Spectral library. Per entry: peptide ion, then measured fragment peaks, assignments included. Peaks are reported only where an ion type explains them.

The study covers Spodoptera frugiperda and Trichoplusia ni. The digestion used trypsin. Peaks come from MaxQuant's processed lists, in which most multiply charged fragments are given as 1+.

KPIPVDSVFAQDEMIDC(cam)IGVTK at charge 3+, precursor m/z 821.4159
120.0810 1000 (F immonium)
129.1024 362 (y(1)-H2O)
130.0864 123 (y(1)-NH3)
147.1128 273 (y(1))
169.1335 187 (int. PV-CO)
183.1490 105 (int. PI-CO)
191.1178 102 (int. FA-CO)
197.1283 139 (int. PV)
200.1030 162 (int. AQ)
201.1230 77 (int. VT)
211.1442 80 (int. PI)
217.0817 76 (int. DE-CO)
219.1129 121 (int. FA)
226.1549 128 (b(2))
227.0662 105 (int. DE-H2O)
230.1498 97 (y(2)-H2O)
244.0928 205 (int. QD)
245.0764 224 (int. DE)
248.1607 505 (y(2))
276.0645 129 (int. DC(cam))
312.1553 288 (int. PVD)
315.1299 175 (int. AQD)
321.2290 190 (b(3)-H2O)
331.1436 88 (int. C(cam)IG)
339.2391 442 (b(3))
347.2301 134 (y(3))
373.1344 122 (int. QDE)
376.1155 99 (int. DEM)
389.1486 125 (int. IDC(cam))
399.1891 107 (int. PVDS)
404.2509 668 (y(4))
446.1709 180 (int. DC(cam)IG)
498.2558 80 (int. PVDSV)
517.3369 172 (y(5))
650.3901 91 (b(6))
677.3655 362 (y(6))
719.4062 102 (b(7)-H2O)
737.4216 201 (b(7))
792.3913 826 (y(7))
808.4929 72 (a(8))
818.4847 116 (b(8)-H2O)
836.4873 648 (b(8))
905.4765 608 (y(8))
983.5569 617 (b(9))
1036.5154 368 (y(9))
1054.5938 446 (b(10))
1165.5593 126 (y(10))
1182.6505 107 (b(11))
1280.5897 192 (y(11))
1297.6827 160 (b(12))
1426.7185 151 (b(13))
How sure: very high, 99%

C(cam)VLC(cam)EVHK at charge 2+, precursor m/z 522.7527
110.0716 438 (H immonium)
129.1024 344 (y(1)-H2O)
130.0865 133 (y(1)-NH3)
133.0431 185 (a(1))
147.1129 165 (y(1))
232.1115 1000 (a(2))
260.1064 217 (b(2))
266.1613 170 (y(2)-H2O)
274.1225 47 (int. LC(cam))
284.1718 276 (y(2))
290.0804 34 (int. C(cam)E)
383.2413 65 (y(3))
389.1491 34 (int. C(cam)EV)
403.1649 82 (int. LC(cam)E)
502.2322 43 (int. VLC(cam)E)
512.2840 33 (y(4))
526.2076 35 (int. C(cam)EVH)
654.2985 37 (y(5)-H2O)
672.3135 143 (y(5))
767.3872 35 (y(6)-H2O)
785.3970 271 (y(6))
How sure: very high, 99%